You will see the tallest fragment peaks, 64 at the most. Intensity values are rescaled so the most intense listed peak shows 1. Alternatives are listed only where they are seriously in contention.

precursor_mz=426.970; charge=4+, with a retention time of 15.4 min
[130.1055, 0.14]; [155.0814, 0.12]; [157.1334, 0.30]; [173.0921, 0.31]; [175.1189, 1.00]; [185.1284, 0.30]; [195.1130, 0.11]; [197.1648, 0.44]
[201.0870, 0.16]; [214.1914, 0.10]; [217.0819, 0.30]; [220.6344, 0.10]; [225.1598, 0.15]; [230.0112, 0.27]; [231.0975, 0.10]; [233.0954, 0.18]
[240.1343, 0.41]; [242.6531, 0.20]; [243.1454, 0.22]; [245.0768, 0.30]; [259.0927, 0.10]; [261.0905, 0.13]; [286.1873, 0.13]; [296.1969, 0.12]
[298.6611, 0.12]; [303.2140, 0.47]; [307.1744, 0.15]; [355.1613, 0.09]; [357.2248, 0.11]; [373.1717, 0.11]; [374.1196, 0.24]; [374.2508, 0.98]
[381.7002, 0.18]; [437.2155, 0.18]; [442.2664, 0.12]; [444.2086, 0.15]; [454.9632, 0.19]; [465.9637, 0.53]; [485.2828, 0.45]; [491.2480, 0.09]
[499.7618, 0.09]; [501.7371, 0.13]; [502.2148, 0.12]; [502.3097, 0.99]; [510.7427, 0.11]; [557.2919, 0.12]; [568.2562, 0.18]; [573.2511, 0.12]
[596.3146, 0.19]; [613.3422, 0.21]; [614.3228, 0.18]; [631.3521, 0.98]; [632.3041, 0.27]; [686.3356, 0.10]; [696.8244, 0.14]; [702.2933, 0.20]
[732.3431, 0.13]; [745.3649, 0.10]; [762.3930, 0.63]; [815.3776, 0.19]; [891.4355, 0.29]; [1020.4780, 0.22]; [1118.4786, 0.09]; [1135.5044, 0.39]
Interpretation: KLAEKDEEMEQAKR
Certainty: confident, 99%
Precursor neutral mass: 1703.851 Da
Order not shown by the fragments: K1-L2
Peak identities: 157.13 (LA-CO internal); 173.09 (AE-CO internal); 175.12 (y1); 185.13 (LA internal); 201.09 (AE internal); 214.19 (a2); 217.08 (DE-CO internal); 225.16 (b2-NH3); 231.10 (EE-CO internal); 233.10 (EM-CO internal); 243.15 (y4-NH3(2+)); 245.08 (DE internal); 259.09 (EE internal); 261.09 (EM internal); 286.19 (y2-NH3); 296.20 (b3-NH3); 303.21 (y2); 307.17 (y5-H2O(2+)); 355.16 (EKD-H2O internal); 357.22 (y3-NH3); 373.17 (EKD internal); 374.12 (DEE internal); 374.25 (y3); 381.70 (y6(2+)); 437.22 (y7-H2O(2+)); 442.27 (b4); 444.21 (AEKD internal); 485.28 (y4-NH3); 501.74 (y8-H2O(2+)); 502.21 (EKDE internal); 502.31 (y4); 510.74 (y8(2+)); 568.26 (y9(2+)); 613.34 (y5-H2O); 614.32 (y5-NH3); 631.35 (y5); 632.30 (y10(2+)); 696.82 (y11(2+)); 732.34 (y12(2+)); 745.36 (y6-NH3); 762.39 (y6); 891.44 (y7); 1020.48 (y8); 1118.48 (y9-NH3); 1135.50 (y9)

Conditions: The origin of the sample is Homo sapiens. Recorded for this sample: clinical group: histologically normal; time: fetal; material: heart; extract: SDS-PAGE gel protein fractionation; method: gel fractionation, LTQ Orbitrap Velos; fraction: 09. Peptides were generated by digestion with trypsin. The technique used to fragment the peptides was HCD.